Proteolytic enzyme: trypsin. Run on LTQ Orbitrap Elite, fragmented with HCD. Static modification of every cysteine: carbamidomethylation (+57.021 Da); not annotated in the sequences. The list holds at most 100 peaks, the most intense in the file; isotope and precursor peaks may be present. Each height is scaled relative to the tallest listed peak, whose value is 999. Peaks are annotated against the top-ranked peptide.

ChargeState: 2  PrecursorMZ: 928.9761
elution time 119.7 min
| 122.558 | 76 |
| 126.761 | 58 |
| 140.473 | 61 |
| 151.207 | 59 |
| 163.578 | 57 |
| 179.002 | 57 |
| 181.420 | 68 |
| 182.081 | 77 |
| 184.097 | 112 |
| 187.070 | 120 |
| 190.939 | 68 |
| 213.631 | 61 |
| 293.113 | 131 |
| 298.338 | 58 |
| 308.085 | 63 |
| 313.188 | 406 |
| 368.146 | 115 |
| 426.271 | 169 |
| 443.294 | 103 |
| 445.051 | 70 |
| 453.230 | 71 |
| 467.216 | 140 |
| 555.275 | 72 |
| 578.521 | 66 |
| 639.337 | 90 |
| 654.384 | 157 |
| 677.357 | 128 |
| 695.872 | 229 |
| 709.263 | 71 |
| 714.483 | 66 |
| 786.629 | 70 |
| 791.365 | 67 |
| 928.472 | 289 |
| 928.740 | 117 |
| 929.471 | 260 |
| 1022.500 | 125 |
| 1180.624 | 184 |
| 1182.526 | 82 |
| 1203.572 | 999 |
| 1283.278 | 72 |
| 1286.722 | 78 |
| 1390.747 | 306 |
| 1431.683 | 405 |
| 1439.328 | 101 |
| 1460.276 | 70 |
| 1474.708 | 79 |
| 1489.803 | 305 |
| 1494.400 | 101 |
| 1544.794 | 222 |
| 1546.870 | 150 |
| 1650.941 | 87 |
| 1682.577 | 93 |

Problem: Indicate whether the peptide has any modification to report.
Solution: Yes, the peptide bears succinylation on K5.

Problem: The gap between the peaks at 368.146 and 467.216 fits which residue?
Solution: Subtraction gives 99.070, which matches the residue mass of valine (V) (99.068).

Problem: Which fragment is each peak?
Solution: y1 +Y = 182.081, y3 +GE = 368.146, y4 +V = 467.216, y6 +PI = 677.357, y10 = 1203.572, y11 +K[Succinyl] = 1431.683, y12 +I = 1544.794, b3 +ALQ = 313.188, b4 +I = 426.271, b5 +K[Succinyl] = 654.384, b10^2 = 639.337, b11 +I = 1390.747, b11^2 = 695.872, b12 +V = 1489.803, y2-18 = 293.113, GE internal = 187.070

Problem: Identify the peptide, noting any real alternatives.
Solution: ALQIK[Succinyl]PEHYPIVGEY, 90%